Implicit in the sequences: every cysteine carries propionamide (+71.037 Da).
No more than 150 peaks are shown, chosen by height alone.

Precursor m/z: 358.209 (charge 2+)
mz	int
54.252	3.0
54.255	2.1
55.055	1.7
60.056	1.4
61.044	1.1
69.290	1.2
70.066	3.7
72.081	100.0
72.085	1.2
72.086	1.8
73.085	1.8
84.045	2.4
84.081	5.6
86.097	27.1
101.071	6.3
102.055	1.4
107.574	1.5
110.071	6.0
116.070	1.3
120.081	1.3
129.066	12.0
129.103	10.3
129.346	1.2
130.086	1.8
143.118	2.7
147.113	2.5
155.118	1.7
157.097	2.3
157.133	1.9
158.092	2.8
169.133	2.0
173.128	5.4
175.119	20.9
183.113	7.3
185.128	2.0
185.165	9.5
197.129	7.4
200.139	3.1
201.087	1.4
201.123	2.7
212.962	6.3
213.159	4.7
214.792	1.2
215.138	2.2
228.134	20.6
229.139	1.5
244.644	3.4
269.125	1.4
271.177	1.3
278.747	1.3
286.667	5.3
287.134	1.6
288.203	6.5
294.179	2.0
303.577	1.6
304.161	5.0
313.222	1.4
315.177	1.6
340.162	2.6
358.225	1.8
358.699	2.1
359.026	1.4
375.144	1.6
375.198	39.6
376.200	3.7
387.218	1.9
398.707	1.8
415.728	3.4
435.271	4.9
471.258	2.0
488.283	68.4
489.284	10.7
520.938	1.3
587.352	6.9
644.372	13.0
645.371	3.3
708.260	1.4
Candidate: AGVLAER (confidence 99%)
Intensity explained: 76%
Bond coverage: 6 of 6
Protein match: Small ribosomal subunit protein mS26 (MRPS26, Q3SZ86)
Species: Bos taurus
Stretches of unproven order: none
Peaks accounted for:
| m/z | ion |
|---|---|
| 72.08 | imm V |
| 73.09 | imm V 13C |
| 84.05 | imm E-H2O |
| 86.10 | imm L/I |
| 101.07 | a2 |
| 102.06 | imm E |
| 129.07 | b2 |
| 129.10 | internal-GV-CO |
| 157.10 | internal-GV |
| 157.13 | internal-LA-CO |
| 158.09 | y1-NH3 |
| 175.12 | y1 |
| 185.13 | internal-LA |
| 185.17 | internal-VL-CO |
| 200.14 | a3 |
| 201.09 | internal-AE |
| 213.16 | internal-VL |
| 228.13 | b3 |
| 229.14 | b3 13C |
| 244.64 | y4 2+ |
| 287.13 | y2-NH3 |
| 294.18 | y5 2+ |
| 304.16 | y2 |
| 375.20 | y3 |
| 376.20 | y3 13C |
| 471.26 | y4-NH3 |
| 488.28 | y4 |
| 489.28 | y4 13C |
| 587.35 | y5 |
| 644.37 | y6 |
| 645.37 | y6 13C |

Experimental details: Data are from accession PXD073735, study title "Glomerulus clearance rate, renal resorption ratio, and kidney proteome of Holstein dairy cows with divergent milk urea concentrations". Origin (species): Bos taurus. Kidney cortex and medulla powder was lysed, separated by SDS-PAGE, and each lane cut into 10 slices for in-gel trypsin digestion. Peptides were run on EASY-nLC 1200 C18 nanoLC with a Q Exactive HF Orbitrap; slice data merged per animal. Sample details: strain: German Holstein; material: kidney cortex and medulla; medium: total mixed ration, 15% crude protein. Digest: trypsin. Acquisition instrument: Q Exactive HF.